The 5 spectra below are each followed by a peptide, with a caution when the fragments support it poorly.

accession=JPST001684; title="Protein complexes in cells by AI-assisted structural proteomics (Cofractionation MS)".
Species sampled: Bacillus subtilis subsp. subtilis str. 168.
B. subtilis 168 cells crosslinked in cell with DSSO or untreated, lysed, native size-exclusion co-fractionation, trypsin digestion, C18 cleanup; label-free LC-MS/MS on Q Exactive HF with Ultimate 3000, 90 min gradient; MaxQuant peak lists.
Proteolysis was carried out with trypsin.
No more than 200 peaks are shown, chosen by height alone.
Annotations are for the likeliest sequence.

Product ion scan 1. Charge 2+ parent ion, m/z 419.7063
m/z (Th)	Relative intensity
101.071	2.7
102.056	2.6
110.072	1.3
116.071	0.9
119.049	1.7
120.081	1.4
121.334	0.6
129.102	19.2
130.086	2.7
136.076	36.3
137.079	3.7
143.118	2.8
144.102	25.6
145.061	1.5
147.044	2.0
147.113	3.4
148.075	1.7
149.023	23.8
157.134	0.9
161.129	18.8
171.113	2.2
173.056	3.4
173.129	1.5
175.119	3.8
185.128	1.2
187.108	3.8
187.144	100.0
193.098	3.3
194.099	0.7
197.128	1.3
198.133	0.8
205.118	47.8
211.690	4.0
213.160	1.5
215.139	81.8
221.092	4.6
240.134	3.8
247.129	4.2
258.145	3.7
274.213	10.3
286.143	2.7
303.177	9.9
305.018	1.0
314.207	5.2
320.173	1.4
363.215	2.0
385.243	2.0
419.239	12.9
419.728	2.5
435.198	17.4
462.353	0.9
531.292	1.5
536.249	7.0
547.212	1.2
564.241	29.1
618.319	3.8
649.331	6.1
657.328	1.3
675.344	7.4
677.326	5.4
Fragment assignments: y1 +R at 175.119, y4 +ID[Methyl]N at 531.292, y5 +S at 618.319, y6 +G at 675.344, b2 +YG at 221.092, y6-H2O at 657.328, a2 at 193.098, Imm-Y at 136.076, Imm-Y iso1 at 137.079, a2 iso1 at 194.099
Peptide candidates:
* YGSID[Methyl]NR - doubtful
* YGSIDNR[Methyl] - doubtful
These differ only in where the modification sits.

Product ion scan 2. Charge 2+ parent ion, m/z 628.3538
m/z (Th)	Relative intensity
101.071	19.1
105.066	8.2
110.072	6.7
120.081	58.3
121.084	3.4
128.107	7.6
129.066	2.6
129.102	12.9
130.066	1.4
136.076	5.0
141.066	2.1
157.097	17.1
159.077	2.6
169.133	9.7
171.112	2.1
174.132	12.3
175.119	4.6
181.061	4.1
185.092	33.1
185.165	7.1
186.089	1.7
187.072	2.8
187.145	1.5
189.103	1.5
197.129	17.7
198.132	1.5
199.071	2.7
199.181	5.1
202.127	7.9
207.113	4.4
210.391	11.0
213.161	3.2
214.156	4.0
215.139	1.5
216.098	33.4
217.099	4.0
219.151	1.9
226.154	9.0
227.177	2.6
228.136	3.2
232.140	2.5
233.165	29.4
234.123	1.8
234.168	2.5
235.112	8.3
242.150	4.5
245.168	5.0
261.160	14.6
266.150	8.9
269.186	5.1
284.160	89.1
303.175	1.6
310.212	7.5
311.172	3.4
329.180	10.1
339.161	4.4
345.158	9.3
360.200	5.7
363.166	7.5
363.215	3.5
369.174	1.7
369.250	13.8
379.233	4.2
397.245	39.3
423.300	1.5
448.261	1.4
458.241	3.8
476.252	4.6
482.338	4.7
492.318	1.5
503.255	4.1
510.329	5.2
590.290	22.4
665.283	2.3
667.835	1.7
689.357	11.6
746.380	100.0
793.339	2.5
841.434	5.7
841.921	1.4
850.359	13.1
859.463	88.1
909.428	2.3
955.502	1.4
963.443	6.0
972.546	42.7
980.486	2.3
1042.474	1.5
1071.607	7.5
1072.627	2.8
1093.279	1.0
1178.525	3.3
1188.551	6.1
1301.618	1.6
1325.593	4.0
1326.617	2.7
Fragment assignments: y1 +R at 175.119, y2 +G at 232.140, y3 +A at 303.175, y4 +G at 360.200, y5 +E[Methyl] at 503.255, y6 +S at 590.290, y7 +V at 689.357, y8 +G at 746.380, y9 +L at 859.463, y10 +I at 972.546, y11 +V at 1071.607, b2 +SP at 185.092, b3 +V at 284.160, b4 +I at 397.245, b5 +L at 510.329, b3-H2O at 266.150, b4-H2O at 379.233, b5-H2O at 492.318, a2 at 157.097, a4 at 369.250, int GA-CO at 101.071, int GA at 129.066, int PV-CO at 169.133, int LG at 171.112, int VI-CO at 185.165, int GAG at 186.089, int PV at 197.129, int IL-CO at 199.181, int VI at 213.161, int IL at 227.177, int PVI at 310.212, int PVIL at 423.300, int PV iso1 at 198.132
Peptide candidates:
* SPVILGVSE[Methyl]GAGR - fairly confident
Mods: methylation on E9
Stretches of unproven order: S1-P2

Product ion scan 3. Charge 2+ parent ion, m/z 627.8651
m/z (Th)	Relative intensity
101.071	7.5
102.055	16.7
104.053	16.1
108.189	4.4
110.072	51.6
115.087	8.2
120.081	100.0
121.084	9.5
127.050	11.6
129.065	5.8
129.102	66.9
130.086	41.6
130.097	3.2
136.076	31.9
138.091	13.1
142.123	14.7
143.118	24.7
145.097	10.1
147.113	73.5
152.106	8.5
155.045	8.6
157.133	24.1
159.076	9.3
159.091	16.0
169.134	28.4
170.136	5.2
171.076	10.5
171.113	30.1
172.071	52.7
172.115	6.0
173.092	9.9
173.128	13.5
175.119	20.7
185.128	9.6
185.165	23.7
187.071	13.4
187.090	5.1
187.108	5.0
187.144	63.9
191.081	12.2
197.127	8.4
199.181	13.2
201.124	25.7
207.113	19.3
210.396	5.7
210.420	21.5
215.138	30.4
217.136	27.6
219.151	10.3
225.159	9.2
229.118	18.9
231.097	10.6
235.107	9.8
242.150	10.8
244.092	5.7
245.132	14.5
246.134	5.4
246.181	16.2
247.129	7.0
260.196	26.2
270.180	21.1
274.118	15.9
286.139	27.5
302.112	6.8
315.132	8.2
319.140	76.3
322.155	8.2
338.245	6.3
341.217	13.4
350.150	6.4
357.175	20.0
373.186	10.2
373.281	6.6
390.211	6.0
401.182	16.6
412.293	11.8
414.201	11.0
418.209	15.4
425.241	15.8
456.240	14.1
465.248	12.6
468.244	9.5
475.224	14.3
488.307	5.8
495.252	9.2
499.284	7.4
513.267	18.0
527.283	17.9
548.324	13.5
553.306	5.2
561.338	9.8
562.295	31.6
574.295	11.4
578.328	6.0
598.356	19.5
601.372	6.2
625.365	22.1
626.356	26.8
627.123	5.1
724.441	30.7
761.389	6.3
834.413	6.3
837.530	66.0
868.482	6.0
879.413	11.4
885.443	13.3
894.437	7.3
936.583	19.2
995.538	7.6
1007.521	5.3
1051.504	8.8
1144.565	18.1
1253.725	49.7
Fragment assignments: y1 +K at 147.113, y2 +I at 260.196, y3 +I at 373.281, y4 +D at 488.307, y5 +H at 625.365, y6 +V at 724.441, y7 +L at 837.530, y8 +V at 936.583, b2 +GN at 172.071, b3 +F at 319.140, b4 +V at 418.209, b9 at 995.538, y1-H2O at 129.102, y1-NH3 at 130.086, b2-NH3 at 155.045, b3-NH3 at 302.112, b4-NH3 at 401.182, a4 at 390.211, int LVHD at 465.248, Imm-H at 110.072, Imm-F at 120.081, Imm-F iso1 at 121.084
Peptide candidates:
* GNFVLVHDIIK - confident
Mods: none
Peptide ends: one end was not made by the enzyme
Stretches of unproven order: G1-N2

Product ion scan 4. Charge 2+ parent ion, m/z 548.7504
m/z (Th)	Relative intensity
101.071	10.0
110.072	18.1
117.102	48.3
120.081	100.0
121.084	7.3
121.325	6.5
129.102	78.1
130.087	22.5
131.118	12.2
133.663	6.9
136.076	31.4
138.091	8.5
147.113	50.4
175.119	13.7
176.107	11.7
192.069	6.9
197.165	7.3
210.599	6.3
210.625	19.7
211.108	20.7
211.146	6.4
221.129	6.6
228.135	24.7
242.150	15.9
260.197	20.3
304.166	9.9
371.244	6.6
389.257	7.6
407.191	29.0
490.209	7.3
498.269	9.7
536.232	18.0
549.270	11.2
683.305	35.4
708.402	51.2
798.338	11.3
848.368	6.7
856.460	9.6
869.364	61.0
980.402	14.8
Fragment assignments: y1 +K at 147.113, y3 +N[Ammonia-loss]Y at 407.191, y4 +E at 536.232, y5 +F at 683.305, y6 +D at 798.338, y7 +A at 869.364, b2 +VQ at 228.135, y1-H2O at 129.102, y1-NH3 at 130.087, y8-NH3 at 980.402, y8-H2O++ at 490.209, b2-NH3 at 211.108, Imm-Q at 101.071, Imm-F at 120.081, Imm-Y at 136.076, Imm-F iso1 at 121.084
Peptide candidates:
* VQADFEN[Ammonia-loss]YK - leaning

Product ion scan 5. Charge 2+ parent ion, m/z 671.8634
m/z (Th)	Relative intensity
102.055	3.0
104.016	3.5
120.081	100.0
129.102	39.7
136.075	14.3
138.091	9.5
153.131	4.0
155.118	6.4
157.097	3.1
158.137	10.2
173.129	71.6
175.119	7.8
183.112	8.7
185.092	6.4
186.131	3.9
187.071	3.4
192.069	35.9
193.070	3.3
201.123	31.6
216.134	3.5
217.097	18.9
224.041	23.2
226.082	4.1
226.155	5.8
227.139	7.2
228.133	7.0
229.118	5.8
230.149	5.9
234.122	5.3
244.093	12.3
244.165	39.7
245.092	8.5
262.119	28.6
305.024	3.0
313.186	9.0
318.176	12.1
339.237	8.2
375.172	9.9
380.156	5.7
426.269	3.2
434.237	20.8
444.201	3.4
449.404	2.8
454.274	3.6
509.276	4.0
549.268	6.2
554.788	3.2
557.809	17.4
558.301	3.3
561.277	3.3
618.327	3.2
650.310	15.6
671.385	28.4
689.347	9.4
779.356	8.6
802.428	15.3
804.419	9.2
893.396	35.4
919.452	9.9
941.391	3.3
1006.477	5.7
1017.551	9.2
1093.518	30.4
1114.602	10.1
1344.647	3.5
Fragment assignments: y1 +R at 175.119, y2 +E[Methyl] at 318.176, y5 +ELE at 689.347, y6 +L at 802.428, y8 +SK at 1017.551, y8++ at 509.276, y9 +P at 1114.602, y9++ at 557.809, b2 +ID at 229.118, a2 at 201.123, Imm-E at 102.055
Peptide candidates:
* IDPSKLELEE[Methyl]R - doubtful